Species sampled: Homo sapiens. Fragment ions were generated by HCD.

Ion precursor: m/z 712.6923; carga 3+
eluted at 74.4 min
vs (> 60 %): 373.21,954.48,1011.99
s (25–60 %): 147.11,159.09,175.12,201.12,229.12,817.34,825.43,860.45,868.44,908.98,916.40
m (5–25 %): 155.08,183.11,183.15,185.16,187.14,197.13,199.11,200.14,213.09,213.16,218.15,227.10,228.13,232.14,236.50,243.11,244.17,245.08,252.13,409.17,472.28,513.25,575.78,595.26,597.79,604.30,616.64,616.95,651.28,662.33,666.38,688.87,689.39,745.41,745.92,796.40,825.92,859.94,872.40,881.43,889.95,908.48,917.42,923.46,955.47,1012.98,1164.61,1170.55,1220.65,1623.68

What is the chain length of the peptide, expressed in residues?
Length: 19 residues.

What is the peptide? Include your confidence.
* LDEEC(cam)LRPGVVSDSTFLAK, probability 99%

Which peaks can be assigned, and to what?
  1011.99 y(18)++
  954.48 y(17)++
  201.12 a(2)
  229.12 b(2)
  147.11 y(1)
  916.40 b(7)
  825.43 y(15)++
  868.44 y(8)
  889.95 y(16)++
  218.15 y(2)
  666.38 y(6)
  881.43 y(16)-NH3++
  1220.65 y(12)
  688.87 y(13)++
  200.14 y(2)-H2O
  745.41 y(14)++

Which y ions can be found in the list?
y1, y2, y6, y8, y12, y13, y14, y15, y16, y17 and y18.

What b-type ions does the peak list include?
b2 and b7.